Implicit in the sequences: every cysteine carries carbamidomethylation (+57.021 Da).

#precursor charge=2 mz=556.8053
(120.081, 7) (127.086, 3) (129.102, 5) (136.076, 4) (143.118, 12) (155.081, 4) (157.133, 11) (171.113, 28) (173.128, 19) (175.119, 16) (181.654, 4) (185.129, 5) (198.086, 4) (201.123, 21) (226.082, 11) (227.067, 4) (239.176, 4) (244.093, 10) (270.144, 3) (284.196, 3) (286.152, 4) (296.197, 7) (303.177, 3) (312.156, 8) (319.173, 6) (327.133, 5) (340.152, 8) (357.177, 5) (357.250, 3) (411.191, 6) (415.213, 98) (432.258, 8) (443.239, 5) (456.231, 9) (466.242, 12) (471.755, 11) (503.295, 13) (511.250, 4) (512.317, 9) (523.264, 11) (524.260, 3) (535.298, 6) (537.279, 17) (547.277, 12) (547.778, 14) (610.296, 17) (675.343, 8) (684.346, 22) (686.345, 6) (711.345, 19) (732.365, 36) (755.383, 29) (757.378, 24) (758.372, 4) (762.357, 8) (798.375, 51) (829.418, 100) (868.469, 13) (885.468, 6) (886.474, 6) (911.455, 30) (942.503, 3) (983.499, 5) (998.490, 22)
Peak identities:
y1 +R: 175.119
y3 +GS: 319.173
y4 +I: 432.258
y5 +A: 503.295
y7 +GD: 675.343
y8 +G: 732.365
y9 +P: 829.418
y9 2+: 415.213
y10 +L: 942.503
y10 2+: 471.755
b2 +VA: 171.113
b3 +L: 284.196
a2: 143.118
internal GDA: 244.093
internal PGGD: 327.133
internal GDAI: 357.177
internal PGGDAI: 511.250
Call: VALPGGDAIGSR - firm
Modifications: none; Theoretical neutral mass: 1111.5986 Da; Precursor error: -2.3 ppm; Intensity explained: 42%; Backbone bonds with an ion: 8 of 11; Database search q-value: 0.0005; Observed mass: 1111.596 Da; Residues whose order the peaks leave open: V1-A2, G6-D7, G10-S11

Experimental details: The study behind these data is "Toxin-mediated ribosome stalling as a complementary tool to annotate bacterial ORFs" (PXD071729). Species sampled: Mycobacterium tuberculosis H37Rv. Proteins were proteolysed with trypsin. The mass spectrometer was Orbitrap Eclipse.